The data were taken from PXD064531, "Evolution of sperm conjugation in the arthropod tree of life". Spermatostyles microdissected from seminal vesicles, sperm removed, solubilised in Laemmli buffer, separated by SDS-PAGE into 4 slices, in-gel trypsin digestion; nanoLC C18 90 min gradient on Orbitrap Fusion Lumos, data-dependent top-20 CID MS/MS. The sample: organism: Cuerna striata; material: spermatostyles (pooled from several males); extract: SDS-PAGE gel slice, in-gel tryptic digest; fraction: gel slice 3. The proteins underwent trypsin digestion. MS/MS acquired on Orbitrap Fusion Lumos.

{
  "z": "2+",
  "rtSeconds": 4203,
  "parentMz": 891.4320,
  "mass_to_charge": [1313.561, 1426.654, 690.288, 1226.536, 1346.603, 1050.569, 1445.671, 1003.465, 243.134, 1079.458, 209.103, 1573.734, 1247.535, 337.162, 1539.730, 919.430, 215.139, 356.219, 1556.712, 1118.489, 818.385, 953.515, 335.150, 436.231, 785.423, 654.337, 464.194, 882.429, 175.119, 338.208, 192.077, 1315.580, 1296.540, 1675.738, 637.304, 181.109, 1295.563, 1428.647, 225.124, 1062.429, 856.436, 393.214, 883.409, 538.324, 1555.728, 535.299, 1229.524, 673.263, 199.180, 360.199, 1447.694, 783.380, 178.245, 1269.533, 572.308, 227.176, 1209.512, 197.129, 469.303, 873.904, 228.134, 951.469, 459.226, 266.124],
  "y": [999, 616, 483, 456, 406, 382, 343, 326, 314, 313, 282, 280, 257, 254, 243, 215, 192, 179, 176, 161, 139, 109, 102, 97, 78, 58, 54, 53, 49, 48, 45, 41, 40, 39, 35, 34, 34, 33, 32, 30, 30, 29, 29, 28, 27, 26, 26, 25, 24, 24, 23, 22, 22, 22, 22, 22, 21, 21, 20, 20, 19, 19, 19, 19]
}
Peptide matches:
1. EIILSFC[Carbamidomethyl]TKPEEC[Carbamidomethyl]R	firm
Monoisotopic mass: 1780.8488 Da
Error: +0.4 ppm
Explained intensity: 55%
Bond coverage: 11 of 13
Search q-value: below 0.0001
Protein match: Uncharacterized protein (g.45317, A0A1B6F8L0)
Position in protein: 115-128
Neutral mass: 1780.849 Da
Marked peaks: 175.119 y1; 335.150 y2; 464.194 y3; 690.288 y5; 818.385 y6; 919.430 y7; 1079.458 y8; 1226.536 y9; 1313.561 y10; 1426.654 y11; 1539.730 y12; 243.134 b2; 356.219 b3; 469.303 b4; 673.263 y5-NH3; 1062.429 y8-NH3; 1209.512 y9-NH3; 1295.563 y10-H2O; 1296.540 y10-NH3; 225.124 b2-H2O; 338.208 b3-H2O; 538.324 b5-H2O; 215.139 a2; 882.429 p-H2O^2+; 199.180 II-CO internal; 227.176 II internal